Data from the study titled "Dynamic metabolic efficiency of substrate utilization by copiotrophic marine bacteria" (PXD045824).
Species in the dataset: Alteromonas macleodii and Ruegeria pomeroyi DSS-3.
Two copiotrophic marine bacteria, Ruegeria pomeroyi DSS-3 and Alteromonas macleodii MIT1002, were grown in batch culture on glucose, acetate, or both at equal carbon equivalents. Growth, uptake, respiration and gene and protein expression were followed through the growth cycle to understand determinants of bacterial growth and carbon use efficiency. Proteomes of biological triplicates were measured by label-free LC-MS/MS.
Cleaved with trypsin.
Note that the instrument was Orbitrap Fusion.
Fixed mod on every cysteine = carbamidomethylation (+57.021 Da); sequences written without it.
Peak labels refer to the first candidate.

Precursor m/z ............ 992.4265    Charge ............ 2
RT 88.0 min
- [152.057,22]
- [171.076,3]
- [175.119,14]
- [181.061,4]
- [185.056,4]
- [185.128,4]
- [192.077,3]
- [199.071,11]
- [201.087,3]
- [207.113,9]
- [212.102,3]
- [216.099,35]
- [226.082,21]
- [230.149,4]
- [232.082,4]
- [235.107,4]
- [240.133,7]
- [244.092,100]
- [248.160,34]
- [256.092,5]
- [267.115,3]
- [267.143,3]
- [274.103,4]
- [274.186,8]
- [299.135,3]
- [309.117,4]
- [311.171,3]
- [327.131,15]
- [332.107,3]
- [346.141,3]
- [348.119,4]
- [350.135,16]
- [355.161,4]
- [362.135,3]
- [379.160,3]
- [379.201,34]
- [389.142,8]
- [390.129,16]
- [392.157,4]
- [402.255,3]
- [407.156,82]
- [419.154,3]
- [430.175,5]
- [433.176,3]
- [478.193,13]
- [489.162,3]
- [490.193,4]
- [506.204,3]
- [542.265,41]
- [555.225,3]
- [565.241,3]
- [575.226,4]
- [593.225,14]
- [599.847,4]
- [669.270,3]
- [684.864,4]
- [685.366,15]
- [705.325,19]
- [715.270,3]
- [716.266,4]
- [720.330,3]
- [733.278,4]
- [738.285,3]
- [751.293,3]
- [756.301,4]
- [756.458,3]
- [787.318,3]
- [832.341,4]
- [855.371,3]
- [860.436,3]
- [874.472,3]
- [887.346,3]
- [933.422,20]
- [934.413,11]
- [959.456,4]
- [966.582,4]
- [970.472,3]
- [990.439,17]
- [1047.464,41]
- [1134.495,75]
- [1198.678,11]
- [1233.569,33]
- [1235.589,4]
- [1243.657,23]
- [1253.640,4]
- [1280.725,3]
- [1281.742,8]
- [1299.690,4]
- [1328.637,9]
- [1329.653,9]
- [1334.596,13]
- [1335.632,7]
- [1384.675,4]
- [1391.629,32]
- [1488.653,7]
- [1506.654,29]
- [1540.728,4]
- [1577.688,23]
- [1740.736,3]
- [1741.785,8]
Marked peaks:
248.160 y(2)+
379.201 y(3)+
542.265 y(4)+
705.325 y(5)+
933.422 y(7)+
990.439 y(8)+
1047.464 y(9)+
1134.495 y(10)+
1233.569 y(11)+
1334.596 y(12)+
1391.629 y(13)+
1506.654 y(14)+
1577.688 y(15)+
1740.736 y(16)+
244.092 b(2)+
407.156 b(3)+
478.193 b(4)+
593.225 b(5)+
751.293 b(7)+
230.149 y(2)-H2O+
1488.653 y(14)-H2O+
226.082 b(2)-H2O+
389.142 b(3)-H2O+
390.129 b(3)-NH3+
733.278 b(7)-H2O+
832.341 b(8)-H2O+
216.099 a(2)+
379.160 a(3)+
207.113 internal YA-CO
212.102 internal GGP
235.107 internal YA
256.092 internal DGT-H2O
274.103 internal DGT
299.135 internal SGGP
327.131 internal YY
350.135 internal YAD
555.225 internal PMYY
787.318 internal PMYYMT
Putative IDs:
- NEYADGTVSGGPMYYMTK (prob. 0.99)
Mods: none
Error: -0.3 ppm
Explained intensity: 71%
Cleavages seen: 14 of 17
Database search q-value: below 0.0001
From protein: Sodium:alanine symporter family protein (SPO2370, Q5LQW3)
Protein positions: 175-192
Taxon: Ruegeria pomeroyi
Precursor neutral mass: 1982.838 Da
Order taken from the database: N1-E2, P12-M13, T17-K18